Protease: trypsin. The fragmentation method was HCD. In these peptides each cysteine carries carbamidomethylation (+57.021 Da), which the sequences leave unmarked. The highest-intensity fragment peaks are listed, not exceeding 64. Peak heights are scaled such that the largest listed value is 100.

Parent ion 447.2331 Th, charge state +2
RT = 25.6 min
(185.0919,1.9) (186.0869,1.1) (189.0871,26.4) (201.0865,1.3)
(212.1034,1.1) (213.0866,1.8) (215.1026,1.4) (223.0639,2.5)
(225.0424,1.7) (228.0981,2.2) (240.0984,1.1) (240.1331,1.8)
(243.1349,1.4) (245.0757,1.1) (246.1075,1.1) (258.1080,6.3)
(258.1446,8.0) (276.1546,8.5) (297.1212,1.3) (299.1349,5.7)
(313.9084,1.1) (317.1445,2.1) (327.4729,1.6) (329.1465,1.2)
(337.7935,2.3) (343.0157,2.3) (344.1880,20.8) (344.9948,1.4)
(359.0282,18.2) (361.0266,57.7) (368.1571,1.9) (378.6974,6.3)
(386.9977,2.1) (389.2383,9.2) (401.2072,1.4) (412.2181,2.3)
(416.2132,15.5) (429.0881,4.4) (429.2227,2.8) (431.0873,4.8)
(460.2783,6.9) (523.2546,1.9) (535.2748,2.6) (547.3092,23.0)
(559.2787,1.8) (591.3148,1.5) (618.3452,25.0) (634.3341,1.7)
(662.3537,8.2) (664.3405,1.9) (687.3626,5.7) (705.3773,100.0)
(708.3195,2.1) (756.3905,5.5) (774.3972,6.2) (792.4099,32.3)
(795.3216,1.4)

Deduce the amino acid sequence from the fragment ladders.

At charge 2+, a precursor m/z of 447.2331 gives a neutral mass of 892.452 Da.

y series | from C-terminus | start H2O + H+ (19.018):
y2 276.1546: +257.1368 = a gap consistent with E + K, or R + T
y3 389.2383: +113.0837 = L/I
y4 460.2783: +71.0400 = A
y5 547.3092: +87.0309 = S
y6 618.3452: +71.0360 = A
y7 705.3773: +87.0321 = S
y8 792.4099: +87.0326 = S
From the end of the y ladder to the whole peptide (MH+): 101.05 = T

These steps get as far as TSSASAL<gap 257.1368>, leaving the gaps open. L stands for leucine or isoleucine, which have the same mass.

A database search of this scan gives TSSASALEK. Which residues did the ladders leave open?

EK weighs 257.138, for the gap of 257.1368.
The peptide's calculated mass is 892.450 Da.

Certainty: confident, 99%
Fragment assignments:
  189.0871 b2+
  228.0981 internal SSA-H2O
  243.1349 internal LE
  246.1075 internal SSA
  258.1080 b3-H2O+
  258.1446 y2-H2O+
  276.1546 y2+
  317.1445 internal SASA
  329.1465 b4-H2O+
  344.1880 y7-H2O++
  389.2383 y3+
  460.2783 y4+
  547.3092 y5+
  618.3452 y6+
  687.3626 y7-H2O+
  705.3773 y7+
  774.3972 y8-H2O+
  792.4099 y8+